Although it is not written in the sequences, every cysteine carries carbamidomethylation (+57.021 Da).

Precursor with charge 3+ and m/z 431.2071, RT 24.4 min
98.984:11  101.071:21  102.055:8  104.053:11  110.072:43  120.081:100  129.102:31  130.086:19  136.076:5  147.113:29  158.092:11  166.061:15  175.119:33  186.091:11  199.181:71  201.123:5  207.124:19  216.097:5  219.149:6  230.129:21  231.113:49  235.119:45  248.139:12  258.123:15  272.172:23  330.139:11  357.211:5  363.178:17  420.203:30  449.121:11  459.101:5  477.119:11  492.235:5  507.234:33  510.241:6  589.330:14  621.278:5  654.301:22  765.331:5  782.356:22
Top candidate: QFPHQFSGGMR (secure)
Elemental formula: C57H82N18O15S | Calculated monoisotopic mass: 1290.5928 Da | Precursor error: +5.2 ppm | Bond coverage: 6 of 10 | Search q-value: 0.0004 | Measured neutral mass: 1290.599 Da
Fragment assignments: a1 101.071 | imm. M 104.053 | imm. H 110.072 | imm. F 120.081 | y1-NH3 158.092 | y1 175.119 | internal PH-CO 207.124 | internal PH 235.119 | a2 248.139 | b2-H2O 258.123 | y3 363.178 | y4 420.203 | b4-H2O 492.235 | y5 507.234 | b4 510.241 | b5-NH3 621.278 | y6 654.301 | y7-NH3 765.331 | y7 782.356

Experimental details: The sample is from Microbacterium sp. Conditions of this sample: strain: HG3. The protein sample was treated with trypsin for digestion. Spectra from Q Exactive HF.